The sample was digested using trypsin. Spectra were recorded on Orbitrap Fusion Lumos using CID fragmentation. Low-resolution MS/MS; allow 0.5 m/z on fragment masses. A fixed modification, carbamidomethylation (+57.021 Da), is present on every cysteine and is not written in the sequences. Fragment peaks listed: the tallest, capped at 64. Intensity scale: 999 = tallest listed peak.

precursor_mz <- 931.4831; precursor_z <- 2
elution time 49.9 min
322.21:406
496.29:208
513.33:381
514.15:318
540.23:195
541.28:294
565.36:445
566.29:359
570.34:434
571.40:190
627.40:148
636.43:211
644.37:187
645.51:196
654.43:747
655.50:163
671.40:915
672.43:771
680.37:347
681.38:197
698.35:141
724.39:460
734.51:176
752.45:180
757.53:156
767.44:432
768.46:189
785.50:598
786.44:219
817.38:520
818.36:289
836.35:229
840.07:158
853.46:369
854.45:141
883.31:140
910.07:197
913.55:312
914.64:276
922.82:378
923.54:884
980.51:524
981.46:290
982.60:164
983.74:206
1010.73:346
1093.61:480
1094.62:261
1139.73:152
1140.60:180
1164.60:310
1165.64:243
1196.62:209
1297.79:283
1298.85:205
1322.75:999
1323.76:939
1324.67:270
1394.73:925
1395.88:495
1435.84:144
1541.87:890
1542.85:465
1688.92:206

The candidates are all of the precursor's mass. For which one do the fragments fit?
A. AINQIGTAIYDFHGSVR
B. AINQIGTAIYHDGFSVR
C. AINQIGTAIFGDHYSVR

The answer is B. How many b and y ions match? 8 for A, 11 for B and 7 for C.

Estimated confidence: confident, 99%
Ion assignments:
  565.36 y5
  680.37 y6
  817.38 y7
  980.51 y8
  1093.61 y9
  1164.60 y10
  1322.75 y12
  1435.84 y13
  540.23 b5
  698.35 b7
  1297.79 b12
  752.45 b8-NH3
  922.82 precursor-H2O²⁺
  818.36 y7 M+1
  981.46 y8 M+1
  1094.62 y9 M+1
  1298.85 b12 M+1
  1323.76 y12 M+1